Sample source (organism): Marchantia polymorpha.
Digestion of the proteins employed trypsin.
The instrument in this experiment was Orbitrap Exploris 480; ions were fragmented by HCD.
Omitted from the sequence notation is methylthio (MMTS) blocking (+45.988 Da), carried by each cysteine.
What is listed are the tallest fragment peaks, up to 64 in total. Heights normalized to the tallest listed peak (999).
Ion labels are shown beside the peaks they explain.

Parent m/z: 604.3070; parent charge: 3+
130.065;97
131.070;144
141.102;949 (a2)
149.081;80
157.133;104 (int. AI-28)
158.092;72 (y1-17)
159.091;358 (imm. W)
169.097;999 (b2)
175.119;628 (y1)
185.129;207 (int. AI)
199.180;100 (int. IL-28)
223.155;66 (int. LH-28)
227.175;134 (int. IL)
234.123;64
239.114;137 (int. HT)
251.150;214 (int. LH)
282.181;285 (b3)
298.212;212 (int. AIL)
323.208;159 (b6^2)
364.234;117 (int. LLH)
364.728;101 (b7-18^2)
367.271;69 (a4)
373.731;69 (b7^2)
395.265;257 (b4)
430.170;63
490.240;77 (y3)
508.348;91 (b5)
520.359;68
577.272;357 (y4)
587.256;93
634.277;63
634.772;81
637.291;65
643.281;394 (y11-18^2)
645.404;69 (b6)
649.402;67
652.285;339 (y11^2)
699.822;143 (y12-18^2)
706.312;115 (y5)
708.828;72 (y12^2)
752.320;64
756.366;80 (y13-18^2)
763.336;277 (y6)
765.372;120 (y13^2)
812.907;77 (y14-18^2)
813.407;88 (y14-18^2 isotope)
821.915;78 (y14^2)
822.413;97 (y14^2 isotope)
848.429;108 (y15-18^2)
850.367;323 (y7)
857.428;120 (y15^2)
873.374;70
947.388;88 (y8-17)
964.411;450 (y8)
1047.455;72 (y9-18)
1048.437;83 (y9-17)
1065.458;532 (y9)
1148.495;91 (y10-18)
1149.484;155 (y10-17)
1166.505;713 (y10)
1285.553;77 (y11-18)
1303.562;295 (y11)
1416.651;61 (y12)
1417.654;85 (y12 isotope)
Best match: PAILLHTTNSGESWER, probability 99%
Molecular formula: C79H123N23O26
Calculated mass: 1809.9010 Da
Intensity explained: 91%
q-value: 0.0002
Precursor neutral mass: 1809.899 Da